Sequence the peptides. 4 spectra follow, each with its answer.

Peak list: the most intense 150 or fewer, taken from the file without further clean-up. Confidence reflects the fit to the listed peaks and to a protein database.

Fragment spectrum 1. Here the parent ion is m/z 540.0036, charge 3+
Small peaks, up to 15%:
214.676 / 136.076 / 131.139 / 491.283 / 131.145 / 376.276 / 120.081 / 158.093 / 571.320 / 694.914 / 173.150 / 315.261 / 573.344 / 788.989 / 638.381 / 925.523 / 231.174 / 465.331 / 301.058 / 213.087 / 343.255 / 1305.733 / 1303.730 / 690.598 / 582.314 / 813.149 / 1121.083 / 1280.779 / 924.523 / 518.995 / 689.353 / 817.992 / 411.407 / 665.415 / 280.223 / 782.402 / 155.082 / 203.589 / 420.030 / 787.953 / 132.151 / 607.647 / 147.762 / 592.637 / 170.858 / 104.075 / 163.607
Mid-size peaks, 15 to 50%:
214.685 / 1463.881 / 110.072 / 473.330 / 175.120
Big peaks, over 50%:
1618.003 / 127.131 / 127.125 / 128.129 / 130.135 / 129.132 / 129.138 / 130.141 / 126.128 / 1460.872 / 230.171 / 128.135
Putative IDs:
1. [TMT6plex]-LC[Carbamidomethyl]GEVK[TMT6plex]PK[TMT6plex] (90%)
Ions assigned: 126.128 tag reporter, 127.125 tag reporter, 127.131 tag reporter, 128.129 tag reporter, 128.135 tag reporter, 129.132 tag reporter, 129.138 tag reporter, 130.135 tag reporter, 130.141 tag reporter, 131.139 tag reporter, 131.145 tag reporter, 230.171 whole tag, 231.174 whole tag iso1, 315.261 a1, 343.255 b1, 376.276 y1, 465.331 y4++, 473.330 y2, 573.344 b6++, 638.381 y7++, 689.353 b4, 1618.003 precursor

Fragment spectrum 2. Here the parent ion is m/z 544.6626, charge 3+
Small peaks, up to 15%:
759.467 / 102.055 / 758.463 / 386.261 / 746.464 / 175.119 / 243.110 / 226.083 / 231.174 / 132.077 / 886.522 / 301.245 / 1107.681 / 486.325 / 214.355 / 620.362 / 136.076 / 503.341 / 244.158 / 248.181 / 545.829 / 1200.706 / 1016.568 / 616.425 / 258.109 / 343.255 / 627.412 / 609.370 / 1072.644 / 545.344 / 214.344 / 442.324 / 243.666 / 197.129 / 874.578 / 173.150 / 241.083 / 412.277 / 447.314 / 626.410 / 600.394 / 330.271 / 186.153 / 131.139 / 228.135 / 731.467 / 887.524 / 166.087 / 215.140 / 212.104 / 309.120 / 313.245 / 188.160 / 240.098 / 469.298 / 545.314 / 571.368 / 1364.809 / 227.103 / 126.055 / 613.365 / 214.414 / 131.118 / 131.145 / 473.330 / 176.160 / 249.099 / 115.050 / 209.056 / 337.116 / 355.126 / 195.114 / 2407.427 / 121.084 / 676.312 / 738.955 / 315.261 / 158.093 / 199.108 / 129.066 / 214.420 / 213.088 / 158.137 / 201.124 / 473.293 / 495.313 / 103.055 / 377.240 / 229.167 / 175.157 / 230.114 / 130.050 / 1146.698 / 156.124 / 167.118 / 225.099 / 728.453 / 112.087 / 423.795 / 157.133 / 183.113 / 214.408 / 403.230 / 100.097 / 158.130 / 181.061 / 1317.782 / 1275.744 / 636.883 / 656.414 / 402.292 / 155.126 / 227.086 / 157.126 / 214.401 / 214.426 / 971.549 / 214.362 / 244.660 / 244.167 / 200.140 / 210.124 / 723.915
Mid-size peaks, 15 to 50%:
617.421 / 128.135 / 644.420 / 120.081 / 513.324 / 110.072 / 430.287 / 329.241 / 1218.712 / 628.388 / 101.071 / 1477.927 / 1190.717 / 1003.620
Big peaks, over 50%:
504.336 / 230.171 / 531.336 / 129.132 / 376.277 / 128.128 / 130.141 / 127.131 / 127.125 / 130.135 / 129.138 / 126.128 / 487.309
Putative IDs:
1. [TMT6plex]-VTTINQEIQK[TMT6plex] (99%)
Ions assigned: 101.071 immonium Q, 102.055 immonium E, 126.128 tag reporter, 127.125 tag reporter, 127.131 tag reporter, 128.128 tag reporter, 128.135 tag reporter, 129.132 tag reporter, 129.138 tag reporter, 130.135 tag reporter, 130.141 tag reporter, 131.139 tag reporter, 131.145 tag reporter, 197.129 int(TI-H2O), 200.140 int(IN-CO), 215.140 int(TI), 228.135 int(IN), 230.114 int(QE-CO), 230.171 whole tag, 231.174 whole tag iso1, 240.098 int(QE-H2O), 243.110 int(NQ), 244.158 y2-NH3++, 244.660 y2-NH3++ iso1, 258.109 int(QE), 301.245 a1, 329.241 b1, 376.277 y1, 402.292 a2, 412.277 b2-H2O, 430.287 b2, 486.325 y2-H2O, 487.309 y2-NH3, 503.341 a3, 504.336 y2, 513.324 b3-H2O, 531.336 b3, 600.394 y3-NH3, 616.425 a4, 617.421 y3, 626.410 b4-H2O, 644.420 b4, 728.453 y4-H2O, 746.464 y4, 758.463 b5, 886.522 b6, 887.524 b6 iso1

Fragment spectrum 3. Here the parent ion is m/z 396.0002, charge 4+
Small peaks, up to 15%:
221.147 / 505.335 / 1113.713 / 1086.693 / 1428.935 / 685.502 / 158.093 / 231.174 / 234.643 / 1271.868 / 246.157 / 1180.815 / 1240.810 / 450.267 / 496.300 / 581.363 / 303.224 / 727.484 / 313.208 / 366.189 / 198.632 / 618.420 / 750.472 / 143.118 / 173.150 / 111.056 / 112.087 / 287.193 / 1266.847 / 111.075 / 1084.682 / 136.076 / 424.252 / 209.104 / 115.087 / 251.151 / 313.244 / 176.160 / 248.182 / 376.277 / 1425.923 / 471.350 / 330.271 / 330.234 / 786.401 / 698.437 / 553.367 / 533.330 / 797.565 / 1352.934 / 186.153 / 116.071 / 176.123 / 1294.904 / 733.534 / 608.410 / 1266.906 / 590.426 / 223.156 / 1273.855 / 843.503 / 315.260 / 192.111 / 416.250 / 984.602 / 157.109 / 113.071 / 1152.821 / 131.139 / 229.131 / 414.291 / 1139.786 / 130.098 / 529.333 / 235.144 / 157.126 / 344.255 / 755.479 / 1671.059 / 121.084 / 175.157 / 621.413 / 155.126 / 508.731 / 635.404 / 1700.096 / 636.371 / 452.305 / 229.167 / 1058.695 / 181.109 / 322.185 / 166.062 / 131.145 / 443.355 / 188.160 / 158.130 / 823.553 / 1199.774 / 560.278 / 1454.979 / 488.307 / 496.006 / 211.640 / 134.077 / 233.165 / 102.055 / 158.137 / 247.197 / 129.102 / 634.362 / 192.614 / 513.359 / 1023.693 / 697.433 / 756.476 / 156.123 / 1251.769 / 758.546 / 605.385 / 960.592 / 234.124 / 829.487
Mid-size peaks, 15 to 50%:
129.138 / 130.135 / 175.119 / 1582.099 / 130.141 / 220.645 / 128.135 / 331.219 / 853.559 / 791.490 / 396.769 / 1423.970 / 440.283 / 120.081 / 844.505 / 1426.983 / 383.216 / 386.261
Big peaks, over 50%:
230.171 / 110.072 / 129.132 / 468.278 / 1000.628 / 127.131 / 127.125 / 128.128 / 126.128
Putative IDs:
1. [TMT6plex]-THIFK[TMT6plex]IHAR (99%)
Ions assigned: 110.072 immonium H, 111.075 immonium H iso1, 112.087 immonium R-NH3, 120.081 immonium F, 121.084 immonium F iso1, 126.128 tag reporter, 127.125 tag reporter, 127.131 tag reporter, 128.128 tag reporter, 128.135 tag reporter, 129.132 tag reporter, 129.138 tag reporter, 130.135 tag reporter, 130.141 tag reporter, 131.139 tag reporter, 131.145 tag reporter, 157.109 y1-H2O, 158.093 y1-NH3, 175.119 y1, 176.123 y1 iso1, 181.109 int(HA-CO), 192.111 y3++, 192.614 y3++ iso1, 209.104 int(HA), 223.156 int(HI-CO), 229.131 y2-NH3, 230.171 whole tag, 231.174 whole tag iso1, 234.643 b2++, 235.144 b2++ iso1, 246.157 y2, 251.151 int(HI), 303.224 a1, 331.219 b1, 366.189 y3-NH3, 383.216 y3, 440.283 a2, 443.355 int(K[TMT6plex]I-CO), 450.267 b2-H2O, 468.278 b2, 471.350 int(K[TMT6plex]I), 496.300 y4, 505.335 int(FK[TMT6plex]), 553.367 a3, 581.363 b3, 608.410 int(K[TMT6plex]IH), 618.420 int(IFK[TMT6plex]), 755.479 int(HIFK[TMT6plex]), 756.476 int(HIFK[TMT6plex]) iso1, 853.559 y5, 1000.628 y6, 1113.713 y7

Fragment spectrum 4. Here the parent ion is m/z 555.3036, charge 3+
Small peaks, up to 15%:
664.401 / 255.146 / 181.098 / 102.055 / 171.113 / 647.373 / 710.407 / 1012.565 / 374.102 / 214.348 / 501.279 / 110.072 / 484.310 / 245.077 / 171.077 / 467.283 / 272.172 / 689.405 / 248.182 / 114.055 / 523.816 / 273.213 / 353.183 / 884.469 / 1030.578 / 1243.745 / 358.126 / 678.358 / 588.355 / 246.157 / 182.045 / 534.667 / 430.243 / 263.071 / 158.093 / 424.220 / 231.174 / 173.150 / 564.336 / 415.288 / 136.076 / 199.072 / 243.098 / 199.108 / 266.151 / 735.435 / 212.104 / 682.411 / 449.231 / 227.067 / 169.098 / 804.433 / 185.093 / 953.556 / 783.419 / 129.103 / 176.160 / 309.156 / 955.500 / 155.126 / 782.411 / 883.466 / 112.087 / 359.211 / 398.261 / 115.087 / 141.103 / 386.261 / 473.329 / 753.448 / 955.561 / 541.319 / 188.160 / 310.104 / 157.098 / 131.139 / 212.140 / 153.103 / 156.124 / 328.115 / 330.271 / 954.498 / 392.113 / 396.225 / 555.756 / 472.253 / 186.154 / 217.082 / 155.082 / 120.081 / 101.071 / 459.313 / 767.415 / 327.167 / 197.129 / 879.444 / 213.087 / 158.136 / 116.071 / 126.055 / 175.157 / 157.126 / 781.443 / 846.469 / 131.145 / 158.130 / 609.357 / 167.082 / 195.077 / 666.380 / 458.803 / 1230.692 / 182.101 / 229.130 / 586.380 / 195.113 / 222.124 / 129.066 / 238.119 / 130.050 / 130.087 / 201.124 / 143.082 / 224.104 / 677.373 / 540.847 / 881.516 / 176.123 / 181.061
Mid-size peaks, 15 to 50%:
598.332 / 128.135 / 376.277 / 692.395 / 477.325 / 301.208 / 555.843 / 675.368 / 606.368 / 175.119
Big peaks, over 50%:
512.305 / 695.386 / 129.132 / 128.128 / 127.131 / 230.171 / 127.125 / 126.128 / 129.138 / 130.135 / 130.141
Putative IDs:
1. [TMT6plex]-APNPTATSPPASAPR (99%)
Ions assigned: 112.087 immonium R-NH3, 126.128 tag reporter, 127.125 tag reporter, 127.131 tag reporter, 128.128 tag reporter, 128.135 tag reporter, 129.132 tag reporter, 129.138 tag reporter, 130.135 tag reporter, 130.141 tag reporter, 131.139 tag reporter, 131.145 tag reporter, 141.103 int(PA-CO), 157.098 int(SP-CO), 158.093 y1-NH3, 167.082 int(SP-H2O), 169.098 int(PA), 171.113 int(PT-CO), 175.119 y1, 176.123 y1 iso1, 181.098 int(PT-H2O), 182.101 int(PT-H2O) iso1, 185.093 int(SP), 195.113 int(PP), 199.108 int(PT), 212.104 int(PN), 230.171 whole tag, 231.174 whole tag iso1, 255.146 y2-NH3, 266.151 int(PPA), 272.172 y2, 273.213 a1, 301.208 b1, 309.156 int(PNP), 327.167 int(PASA), 353.183 int(SPPA), 398.261 b2, 424.220 int(PPASA), 430.243 y4, 484.310 a3, 501.279 y5, 512.305 b3, 598.332 y6, 609.357 b4, 677.373 y7-H2O, 678.358 y7-NH3, 682.411 a5, 692.395 b5-H2O, 695.386 y7, 710.407 b5, 753.448 a6, 781.443 b6, 782.411 y8, 883.466 y9, 954.498 y10

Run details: This one is from Homo sapiens. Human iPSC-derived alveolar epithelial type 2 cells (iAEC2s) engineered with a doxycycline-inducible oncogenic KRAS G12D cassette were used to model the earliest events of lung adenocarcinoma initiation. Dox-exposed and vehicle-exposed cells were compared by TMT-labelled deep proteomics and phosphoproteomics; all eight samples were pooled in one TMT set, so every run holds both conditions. Cleaved with trypsin. Measurements were performed with Q Exactive HF-X as the instrument. Where isotope peaks gave a fragment's charge, it was converted to its singly charged m/z.